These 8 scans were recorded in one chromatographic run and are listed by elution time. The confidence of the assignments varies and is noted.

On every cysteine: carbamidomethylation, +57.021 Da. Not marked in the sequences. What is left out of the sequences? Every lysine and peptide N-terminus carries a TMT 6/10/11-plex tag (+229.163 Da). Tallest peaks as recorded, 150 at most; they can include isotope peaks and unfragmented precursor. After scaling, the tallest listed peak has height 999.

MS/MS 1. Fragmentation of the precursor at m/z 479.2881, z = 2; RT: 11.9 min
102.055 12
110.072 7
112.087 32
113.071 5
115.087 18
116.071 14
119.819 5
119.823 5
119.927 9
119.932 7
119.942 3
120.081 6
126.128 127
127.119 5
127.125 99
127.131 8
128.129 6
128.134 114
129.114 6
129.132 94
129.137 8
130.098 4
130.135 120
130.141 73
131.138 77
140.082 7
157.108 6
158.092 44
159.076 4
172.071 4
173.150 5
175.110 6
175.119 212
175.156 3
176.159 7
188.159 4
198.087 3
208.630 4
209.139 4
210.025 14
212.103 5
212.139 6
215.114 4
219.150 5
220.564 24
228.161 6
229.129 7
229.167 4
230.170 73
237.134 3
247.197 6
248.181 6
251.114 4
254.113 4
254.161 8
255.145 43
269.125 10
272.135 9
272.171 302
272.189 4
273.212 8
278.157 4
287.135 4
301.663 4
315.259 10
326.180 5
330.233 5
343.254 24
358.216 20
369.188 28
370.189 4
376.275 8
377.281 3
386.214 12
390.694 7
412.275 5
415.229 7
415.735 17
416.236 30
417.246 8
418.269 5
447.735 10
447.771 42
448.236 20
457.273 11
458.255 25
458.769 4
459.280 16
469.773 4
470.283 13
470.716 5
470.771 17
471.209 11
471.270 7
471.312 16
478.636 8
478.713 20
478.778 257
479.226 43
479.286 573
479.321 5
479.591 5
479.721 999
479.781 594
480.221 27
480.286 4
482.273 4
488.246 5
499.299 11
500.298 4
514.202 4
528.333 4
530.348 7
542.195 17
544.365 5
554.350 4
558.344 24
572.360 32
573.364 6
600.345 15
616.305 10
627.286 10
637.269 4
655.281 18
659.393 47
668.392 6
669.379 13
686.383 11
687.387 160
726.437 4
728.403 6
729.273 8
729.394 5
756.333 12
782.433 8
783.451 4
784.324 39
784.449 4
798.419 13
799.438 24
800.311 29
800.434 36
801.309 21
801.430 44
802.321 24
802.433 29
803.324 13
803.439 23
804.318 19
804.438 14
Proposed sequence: QTLPGGR
Posterior probability: 70%
Alternative assignments: another sequence or form (prob. 30%)
Neutral mass: 956.562 Da
Peak assignments: 112.09 is imm. R-17; 126.13 is reporter ion; 127.12 is reporter ion; 127.13 is reporter ion; 127.13 is reporter ion; 128.13 is reporter ion; 128.13 is reporter ion; 129.11 is imm. R; 129.13 is reporter ion; 129.14 is reporter ion; 130.14 is reporter ion; 130.14 is reporter ion; 131.14 is reporter ion; 157.11 is y1-18; 158.09 is y1-17; 175.12 is y1; 212.10 is int PGG; 215.11 is y2-17; 230.17 is tag ion; 272.14 is y3-17; 330.23 is a1; 369.19 is y4-17; 370.19 is y4-17 M+1; 386.21 is y4; 459.28 is b2; 470.28 is prec-18(2+); 470.77 is prec-17(2+); 471.27 is prec-17(2+) M+1; 479.29 is prec(2+); 482.27 is y5-17; 499.30 is y5; 500.30 is y5 M+1; 544.37 is a3; 554.35 is b3-18; 572.36 is b3; 573.36 is b3 M+1; 600.35 is y6; 726.44 is b5; 783.45 is b6

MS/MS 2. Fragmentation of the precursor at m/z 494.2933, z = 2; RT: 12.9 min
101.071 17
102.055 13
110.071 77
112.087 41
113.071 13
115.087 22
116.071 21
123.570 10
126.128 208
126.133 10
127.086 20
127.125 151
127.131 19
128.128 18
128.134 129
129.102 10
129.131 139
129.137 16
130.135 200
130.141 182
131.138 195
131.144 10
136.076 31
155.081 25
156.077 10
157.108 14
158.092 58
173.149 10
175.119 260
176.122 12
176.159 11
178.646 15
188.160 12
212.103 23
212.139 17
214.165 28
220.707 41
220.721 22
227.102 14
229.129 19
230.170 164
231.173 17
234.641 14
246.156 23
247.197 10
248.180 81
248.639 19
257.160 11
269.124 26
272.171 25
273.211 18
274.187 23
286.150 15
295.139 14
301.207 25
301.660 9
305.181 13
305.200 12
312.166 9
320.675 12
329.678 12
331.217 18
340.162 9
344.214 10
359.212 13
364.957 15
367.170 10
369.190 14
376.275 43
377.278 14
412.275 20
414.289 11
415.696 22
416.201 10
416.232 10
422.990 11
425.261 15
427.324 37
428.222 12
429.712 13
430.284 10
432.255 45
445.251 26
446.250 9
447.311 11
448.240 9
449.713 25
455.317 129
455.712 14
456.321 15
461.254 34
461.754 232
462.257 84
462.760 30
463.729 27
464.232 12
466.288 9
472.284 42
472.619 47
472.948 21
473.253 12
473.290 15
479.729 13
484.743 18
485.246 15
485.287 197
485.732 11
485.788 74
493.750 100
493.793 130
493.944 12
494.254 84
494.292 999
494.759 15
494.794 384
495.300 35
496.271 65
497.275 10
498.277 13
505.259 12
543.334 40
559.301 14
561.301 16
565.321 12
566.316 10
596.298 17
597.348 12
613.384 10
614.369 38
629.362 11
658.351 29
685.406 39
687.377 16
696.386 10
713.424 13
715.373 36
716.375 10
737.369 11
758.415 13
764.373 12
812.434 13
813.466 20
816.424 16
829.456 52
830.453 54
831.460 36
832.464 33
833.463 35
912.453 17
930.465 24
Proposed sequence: ALEAAQR
Posterior probability: 60%
Alternative assignments: another sequence or form (prob. 40%)
Neutral mass: 986.572 Da
Peak assignments: 101.07 is imm. Q; 102.06 is imm. E; 112.09 is imm. R-17; 126.13 is reporter ion; 126.13 is reporter ion; 127.13 is reporter ion; 127.13 is reporter ion; 128.13 is reporter ion; 128.13 is reporter ion; 129.13 is reporter ion; 129.14 is reporter ion; 130.14 is reporter ion; 130.14 is reporter ion; 131.14 is reporter ion; 131.14 is reporter ion; 157.11 is y1-18; 158.09 is y1-17; 175.12 is y1; 176.12 is y1 M+1; 230.17 is tag ion; 231.17 is tag ion M+1; 273.21 is a1; 286.15 is y2-17; 301.21 is b1; 414.29 is b2; 428.22 is y4-17; 445.25 is y4; 485.29 is prec-18(2+); 485.79 is prec-18(2+) M+1; 494.29 is prec(2+); 494.79 is prec(2+) M+1; 495.30 is prec(2+) M+2; 543.33 is b3; 614.37 is b4; 685.41 is b5; 687.38 is y6; 813.47 is b6

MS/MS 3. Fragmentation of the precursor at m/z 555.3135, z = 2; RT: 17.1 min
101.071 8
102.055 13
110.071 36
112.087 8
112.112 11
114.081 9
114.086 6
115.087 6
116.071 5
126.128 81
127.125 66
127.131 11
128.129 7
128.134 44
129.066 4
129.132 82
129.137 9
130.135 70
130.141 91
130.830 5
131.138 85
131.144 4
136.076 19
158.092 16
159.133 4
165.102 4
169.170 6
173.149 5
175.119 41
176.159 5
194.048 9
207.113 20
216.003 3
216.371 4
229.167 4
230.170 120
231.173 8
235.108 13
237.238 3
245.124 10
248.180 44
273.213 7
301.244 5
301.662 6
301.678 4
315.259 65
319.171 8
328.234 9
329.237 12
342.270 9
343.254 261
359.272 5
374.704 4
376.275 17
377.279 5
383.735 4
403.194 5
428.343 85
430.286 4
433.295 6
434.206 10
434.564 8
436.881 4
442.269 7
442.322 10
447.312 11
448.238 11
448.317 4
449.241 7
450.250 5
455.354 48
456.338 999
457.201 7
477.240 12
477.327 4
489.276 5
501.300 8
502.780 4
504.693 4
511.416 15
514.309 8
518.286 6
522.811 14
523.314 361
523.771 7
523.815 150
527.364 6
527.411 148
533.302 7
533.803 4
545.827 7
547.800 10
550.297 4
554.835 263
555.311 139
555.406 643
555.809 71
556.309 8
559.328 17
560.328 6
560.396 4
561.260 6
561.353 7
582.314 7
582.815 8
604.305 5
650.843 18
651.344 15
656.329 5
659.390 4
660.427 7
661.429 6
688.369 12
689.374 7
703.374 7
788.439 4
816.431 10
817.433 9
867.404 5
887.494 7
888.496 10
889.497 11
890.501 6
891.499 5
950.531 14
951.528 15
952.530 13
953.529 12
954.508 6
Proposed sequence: unidentified
Neutral mass: 1108.612 Da

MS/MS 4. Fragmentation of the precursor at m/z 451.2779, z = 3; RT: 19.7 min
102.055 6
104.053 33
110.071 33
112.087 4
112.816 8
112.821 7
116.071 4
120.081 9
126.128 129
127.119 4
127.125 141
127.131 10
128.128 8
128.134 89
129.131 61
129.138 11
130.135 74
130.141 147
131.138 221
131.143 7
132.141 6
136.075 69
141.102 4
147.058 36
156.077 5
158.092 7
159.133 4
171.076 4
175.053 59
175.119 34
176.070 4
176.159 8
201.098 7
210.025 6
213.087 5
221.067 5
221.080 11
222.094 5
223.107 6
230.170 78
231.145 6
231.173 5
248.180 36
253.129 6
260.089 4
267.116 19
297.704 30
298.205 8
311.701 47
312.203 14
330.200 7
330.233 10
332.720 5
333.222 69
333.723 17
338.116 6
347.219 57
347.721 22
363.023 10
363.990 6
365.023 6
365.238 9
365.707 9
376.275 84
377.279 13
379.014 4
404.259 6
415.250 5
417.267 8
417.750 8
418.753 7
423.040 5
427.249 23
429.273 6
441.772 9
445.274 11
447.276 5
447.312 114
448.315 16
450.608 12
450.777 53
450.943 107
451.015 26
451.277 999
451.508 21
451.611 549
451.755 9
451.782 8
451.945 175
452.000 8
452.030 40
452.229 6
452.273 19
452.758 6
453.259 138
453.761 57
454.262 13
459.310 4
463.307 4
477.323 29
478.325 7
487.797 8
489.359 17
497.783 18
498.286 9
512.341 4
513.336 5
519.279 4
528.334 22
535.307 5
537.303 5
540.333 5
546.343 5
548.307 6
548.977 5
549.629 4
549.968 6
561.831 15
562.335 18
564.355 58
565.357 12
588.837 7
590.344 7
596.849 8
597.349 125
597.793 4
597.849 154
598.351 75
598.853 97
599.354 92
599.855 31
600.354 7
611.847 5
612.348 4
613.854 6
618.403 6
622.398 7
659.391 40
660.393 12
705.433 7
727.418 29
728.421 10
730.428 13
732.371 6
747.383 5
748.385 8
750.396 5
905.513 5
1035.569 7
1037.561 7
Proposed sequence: none found
Neutral mass: 1350.812 Da

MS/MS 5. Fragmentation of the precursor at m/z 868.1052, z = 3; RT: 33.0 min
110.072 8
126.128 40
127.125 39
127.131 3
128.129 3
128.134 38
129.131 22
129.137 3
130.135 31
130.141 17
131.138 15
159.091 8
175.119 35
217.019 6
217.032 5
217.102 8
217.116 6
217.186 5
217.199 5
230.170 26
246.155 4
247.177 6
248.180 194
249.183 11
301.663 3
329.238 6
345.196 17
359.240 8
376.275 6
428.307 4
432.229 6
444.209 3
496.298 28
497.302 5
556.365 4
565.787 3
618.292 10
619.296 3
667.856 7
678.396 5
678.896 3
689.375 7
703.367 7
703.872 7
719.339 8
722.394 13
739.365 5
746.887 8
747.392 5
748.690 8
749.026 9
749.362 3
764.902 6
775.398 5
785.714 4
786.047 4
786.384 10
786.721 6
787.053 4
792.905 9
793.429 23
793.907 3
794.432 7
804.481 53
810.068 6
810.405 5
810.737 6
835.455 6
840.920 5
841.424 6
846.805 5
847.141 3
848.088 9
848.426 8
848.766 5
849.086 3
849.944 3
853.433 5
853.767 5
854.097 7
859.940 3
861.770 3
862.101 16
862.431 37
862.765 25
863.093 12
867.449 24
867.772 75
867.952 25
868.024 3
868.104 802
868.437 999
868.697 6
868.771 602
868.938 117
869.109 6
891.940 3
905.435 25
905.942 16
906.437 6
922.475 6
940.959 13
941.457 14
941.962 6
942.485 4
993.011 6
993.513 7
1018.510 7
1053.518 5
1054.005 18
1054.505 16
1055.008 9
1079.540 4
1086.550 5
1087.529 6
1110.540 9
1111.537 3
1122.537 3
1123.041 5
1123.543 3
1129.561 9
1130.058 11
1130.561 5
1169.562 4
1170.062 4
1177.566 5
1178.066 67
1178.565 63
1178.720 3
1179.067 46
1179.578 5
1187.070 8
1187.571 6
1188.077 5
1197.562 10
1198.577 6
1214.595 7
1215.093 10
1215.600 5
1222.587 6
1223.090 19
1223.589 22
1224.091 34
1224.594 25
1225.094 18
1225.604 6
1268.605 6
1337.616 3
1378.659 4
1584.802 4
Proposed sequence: no reliable match
Neutral mass: 2601.294 Da

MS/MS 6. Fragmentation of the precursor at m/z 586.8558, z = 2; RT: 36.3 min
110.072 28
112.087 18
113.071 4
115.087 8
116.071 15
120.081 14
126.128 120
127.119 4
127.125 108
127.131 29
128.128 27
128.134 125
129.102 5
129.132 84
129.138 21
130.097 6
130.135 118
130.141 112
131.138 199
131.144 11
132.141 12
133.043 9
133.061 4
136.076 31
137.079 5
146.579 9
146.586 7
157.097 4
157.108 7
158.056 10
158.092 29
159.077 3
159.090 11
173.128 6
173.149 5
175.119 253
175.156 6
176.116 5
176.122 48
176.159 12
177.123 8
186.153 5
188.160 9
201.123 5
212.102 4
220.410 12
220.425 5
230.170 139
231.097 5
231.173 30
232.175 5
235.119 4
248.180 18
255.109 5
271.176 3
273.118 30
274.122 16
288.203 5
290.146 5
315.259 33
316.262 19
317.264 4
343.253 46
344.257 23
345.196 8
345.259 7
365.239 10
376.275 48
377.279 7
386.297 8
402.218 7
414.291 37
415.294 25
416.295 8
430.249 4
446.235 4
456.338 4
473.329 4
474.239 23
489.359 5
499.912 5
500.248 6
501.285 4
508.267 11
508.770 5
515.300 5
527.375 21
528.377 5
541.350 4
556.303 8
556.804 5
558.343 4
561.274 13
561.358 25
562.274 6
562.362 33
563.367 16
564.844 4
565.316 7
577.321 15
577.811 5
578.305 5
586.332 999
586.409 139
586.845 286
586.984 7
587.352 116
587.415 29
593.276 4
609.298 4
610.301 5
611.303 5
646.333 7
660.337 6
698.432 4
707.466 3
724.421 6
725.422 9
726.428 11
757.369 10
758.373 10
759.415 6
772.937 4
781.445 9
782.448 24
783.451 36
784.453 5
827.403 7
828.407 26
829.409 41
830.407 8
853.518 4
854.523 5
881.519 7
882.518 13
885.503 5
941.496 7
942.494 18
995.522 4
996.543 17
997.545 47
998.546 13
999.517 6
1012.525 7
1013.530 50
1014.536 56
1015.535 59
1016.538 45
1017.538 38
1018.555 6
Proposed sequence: none found
Neutral mass: 1171.697 Da
Seems to contain ions of: IAFYGVDR [z=2] - 175.12 is y1; 290.15 is y2; 414.29 is b2; 446.24 is y4; 561.36 is b3; 609.30 is y5; 724.42 is b4; 781.45 is b5; 827.40 is y7

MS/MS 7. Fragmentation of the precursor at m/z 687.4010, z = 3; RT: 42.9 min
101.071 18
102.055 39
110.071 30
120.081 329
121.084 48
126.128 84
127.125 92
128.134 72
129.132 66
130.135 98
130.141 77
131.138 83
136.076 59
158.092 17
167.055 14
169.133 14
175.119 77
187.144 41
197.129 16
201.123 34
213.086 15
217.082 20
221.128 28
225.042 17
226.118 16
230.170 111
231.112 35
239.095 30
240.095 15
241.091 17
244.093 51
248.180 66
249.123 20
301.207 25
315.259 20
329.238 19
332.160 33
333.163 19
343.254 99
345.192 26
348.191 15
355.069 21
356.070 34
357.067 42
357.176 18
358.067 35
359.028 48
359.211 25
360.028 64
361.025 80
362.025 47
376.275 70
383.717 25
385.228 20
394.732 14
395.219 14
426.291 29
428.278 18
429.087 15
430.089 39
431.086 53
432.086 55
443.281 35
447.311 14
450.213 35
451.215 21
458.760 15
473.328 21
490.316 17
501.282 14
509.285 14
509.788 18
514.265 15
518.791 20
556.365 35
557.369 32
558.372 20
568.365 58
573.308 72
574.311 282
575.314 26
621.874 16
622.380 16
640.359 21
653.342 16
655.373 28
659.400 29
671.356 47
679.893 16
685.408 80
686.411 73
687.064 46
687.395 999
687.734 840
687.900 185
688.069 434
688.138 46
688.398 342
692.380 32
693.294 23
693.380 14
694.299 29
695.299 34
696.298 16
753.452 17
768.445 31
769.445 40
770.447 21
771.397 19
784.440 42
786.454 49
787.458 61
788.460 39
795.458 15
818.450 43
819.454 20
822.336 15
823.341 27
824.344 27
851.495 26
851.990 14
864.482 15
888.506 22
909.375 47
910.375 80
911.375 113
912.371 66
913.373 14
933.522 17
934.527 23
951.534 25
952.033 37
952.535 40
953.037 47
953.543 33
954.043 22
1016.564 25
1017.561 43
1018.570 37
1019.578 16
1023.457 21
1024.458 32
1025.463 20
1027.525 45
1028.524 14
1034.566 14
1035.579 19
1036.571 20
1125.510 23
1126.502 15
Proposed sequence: EIGYPVVVRPGYVLGGR
Posterior probability: 55%
Alternative assignments: another sequence or form (prob. 45%)
Neutral mass: 2059.181 Da
Peak assignments: 102.06 is imm. E; 126.13 is reporter ion; 127.13 is reporter ion; 128.13 is reporter ion; 129.13 is reporter ion; 130.14 is reporter ion; 130.14 is reporter ion; 131.14 is reporter ion; 136.08 is imm. Y; 158.09 is y1-17; 175.12 is y1; 230.17 is tag ion; 359.21 is b1; 621.87 is b9(2+); 622.38 is b9(2+) M+1; 687.40 is prec(3+); 687.73 is prec(3+) M+1; 688.07 is prec(3+) M+2; 688.40 is prec(3+) M+3; 692.38 is b4; 693.38 is b4 M+1; 818.45 is y8; 819.45 is y8 M+1; 851.50 is y16(2+); 851.99 is y16(2+) M+1; 888.51 is b6; 934.53 is b16-18(2+)

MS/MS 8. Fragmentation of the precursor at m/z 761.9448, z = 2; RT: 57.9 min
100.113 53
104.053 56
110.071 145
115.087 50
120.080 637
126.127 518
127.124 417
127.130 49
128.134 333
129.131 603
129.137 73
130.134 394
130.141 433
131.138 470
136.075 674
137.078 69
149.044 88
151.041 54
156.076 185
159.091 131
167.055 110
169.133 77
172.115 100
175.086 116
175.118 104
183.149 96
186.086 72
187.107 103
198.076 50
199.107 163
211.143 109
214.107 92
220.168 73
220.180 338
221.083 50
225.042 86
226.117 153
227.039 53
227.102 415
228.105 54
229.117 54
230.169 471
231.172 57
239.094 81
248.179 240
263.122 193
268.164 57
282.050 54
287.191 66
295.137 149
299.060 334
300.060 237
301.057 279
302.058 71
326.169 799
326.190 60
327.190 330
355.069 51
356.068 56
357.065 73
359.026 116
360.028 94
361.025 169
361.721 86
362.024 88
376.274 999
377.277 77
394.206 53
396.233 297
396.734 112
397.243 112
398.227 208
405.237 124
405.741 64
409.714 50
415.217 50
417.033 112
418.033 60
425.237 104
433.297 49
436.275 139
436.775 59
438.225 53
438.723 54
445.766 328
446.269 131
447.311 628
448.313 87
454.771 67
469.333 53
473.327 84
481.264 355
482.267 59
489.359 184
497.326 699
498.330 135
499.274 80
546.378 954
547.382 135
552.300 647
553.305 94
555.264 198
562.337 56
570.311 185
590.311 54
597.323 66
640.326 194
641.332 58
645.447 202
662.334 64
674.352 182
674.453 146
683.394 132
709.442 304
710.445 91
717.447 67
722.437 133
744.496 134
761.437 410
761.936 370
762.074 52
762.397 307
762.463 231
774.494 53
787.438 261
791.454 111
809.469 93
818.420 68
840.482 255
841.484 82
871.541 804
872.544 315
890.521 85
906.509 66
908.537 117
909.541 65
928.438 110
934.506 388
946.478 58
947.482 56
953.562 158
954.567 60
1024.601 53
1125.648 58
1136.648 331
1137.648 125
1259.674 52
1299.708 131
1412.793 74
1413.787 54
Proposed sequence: unassigned
Neutral mass: 1521.875 Da
Seems to contain ions of: GPIPQSVLDYLPEVVAK [z=3] - 376.27 is y1; 447.31 is y2; 497.33 is b3; 546.38 is y3; 645.45 is y4; 722.44 is b5; 774.49 is y5; 809.47 is b6; 871.54 is y6; 908.54 is b7; 1136.65 is b9; 1299.71 is b10; 1412.79 is b11

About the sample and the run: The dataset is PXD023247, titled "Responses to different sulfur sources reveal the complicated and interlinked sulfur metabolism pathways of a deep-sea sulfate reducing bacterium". The sample material stems from Oceanidesulfovibrio marinus. Sample details: run type: fraction series; strain: CS1; material: cells. Digested with trypsin. Instrument used: Q Exactive Plus. Fragmentation used: HCD.